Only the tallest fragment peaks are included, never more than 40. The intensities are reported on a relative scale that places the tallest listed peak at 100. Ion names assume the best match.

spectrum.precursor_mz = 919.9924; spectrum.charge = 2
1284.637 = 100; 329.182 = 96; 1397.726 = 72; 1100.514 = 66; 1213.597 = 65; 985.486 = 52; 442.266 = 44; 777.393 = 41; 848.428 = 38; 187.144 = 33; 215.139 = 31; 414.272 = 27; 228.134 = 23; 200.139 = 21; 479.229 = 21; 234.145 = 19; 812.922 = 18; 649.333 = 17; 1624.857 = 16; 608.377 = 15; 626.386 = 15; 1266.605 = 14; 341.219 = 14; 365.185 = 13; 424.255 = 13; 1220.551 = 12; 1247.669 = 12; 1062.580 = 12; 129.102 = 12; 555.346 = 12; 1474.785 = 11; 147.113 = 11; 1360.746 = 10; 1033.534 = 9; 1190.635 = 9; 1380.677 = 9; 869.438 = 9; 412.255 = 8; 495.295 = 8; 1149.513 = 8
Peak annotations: {"y1 +K": 147.113, "y2 +S": 234.145, "y3 +M": 365.185, "y4 +N": 479.229, "y6 +GI": 649.333, "y8 +GA": 777.393, "y9 +A": 848.428, "y10 +H": 985.486, "y11 +D": 1100.514, "y12 +I": 1213.597, "y13 +A": 1284.637, "y14 +L": 1397.726, "y16 +NI": 1624.857, "y16^2": 812.922, "b2 +TI": 215.139, "b3 +N": 329.182, "b4 +I": 442.266, "b5 +L": 555.346, "b6 +A": 626.386, "b10": 1062.580, "b12 +GA": 1190.635, "b13 +G": 1247.669, "b14 +I": 1360.746, "b15 +N": 1474.785, "y1-H2O": 129.102, "y13-H2O": 1266.605, "y14-NH3": 1380.677, "b4-H2O": 424.255, "b6-H2O": 608.377, "a2": 187.144, "a4": 414.272, "int. IN-CO": 200.139, "int. IN": 228.134, "int. INI": 341.219, "int. NILA": 412.255}
Best hit: TINILAIDHAGAGINMSK
Estimated confidence: confident
Other candidates: n/a
Formula: C79H135N23O25S
Protein: Epl1 protein (SMACR_08232, A0A8S8ZGS8)
Residues: 90-107
Precursor neutral mass: 1837.970 Da
Residues the ladder does not order: T1-I2, G11-A12

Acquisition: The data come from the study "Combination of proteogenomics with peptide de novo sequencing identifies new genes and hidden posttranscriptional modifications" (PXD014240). Species sampled: Sordaria macrospora. Recorded for this sample: strain: R19027 (wild type); genotype: wild type; genome: PRJNA391581; material: mycelium; time: 7 days; medium: BMM liquid medium; method: trypsin digestion, pH 8. Proteins were digested with trypsin.